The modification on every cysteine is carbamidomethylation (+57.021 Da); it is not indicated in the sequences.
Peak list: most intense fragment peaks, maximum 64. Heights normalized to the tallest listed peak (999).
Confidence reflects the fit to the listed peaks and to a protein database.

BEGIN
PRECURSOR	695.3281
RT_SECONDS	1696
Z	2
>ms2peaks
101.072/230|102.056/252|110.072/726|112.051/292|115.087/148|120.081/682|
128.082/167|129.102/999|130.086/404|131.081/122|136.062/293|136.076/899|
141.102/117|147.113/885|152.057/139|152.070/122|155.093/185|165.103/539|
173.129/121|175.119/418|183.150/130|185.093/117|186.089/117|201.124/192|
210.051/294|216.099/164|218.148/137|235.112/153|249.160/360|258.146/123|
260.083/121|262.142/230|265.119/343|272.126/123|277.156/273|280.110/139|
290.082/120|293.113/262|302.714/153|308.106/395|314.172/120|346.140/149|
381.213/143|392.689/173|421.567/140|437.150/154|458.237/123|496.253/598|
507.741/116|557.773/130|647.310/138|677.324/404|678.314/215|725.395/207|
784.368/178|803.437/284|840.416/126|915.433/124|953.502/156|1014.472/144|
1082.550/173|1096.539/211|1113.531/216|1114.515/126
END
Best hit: FCELDTKPHDK
Probability correct: 99%
Monoisotopic mass: 1388.6395 Da
Explained intensity: 38%
Bond coverage: 7 of 10
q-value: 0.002
Protein's organism: Caenorhabditis elegans
Neutral mass: 1388.642 Da
Stretches of unproven order: F1-C2, T6-K7, P8-H9
Identified fragments:
mz,ion
102.056,imm E
110.072,imm H
120.081,imm F
129.102,y1-18
130.086,y1-17
147.113,y1
262.142,y2
280.110,a2
308.106,b2
437.150,b3
496.253,y4
725.395,y6
840.416,y7
953.502,y8
1082.550,y9

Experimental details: The study covers Caenorhabditis elegans and Homo sapiens. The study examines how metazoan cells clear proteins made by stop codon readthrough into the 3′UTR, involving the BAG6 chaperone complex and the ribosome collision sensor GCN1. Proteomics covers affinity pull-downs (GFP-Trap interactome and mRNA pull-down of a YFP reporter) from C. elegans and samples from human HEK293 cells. For digestion, trypsin was used. The measurements used Q Exactive HF as the mass spectrometer and HCD for fragmentation.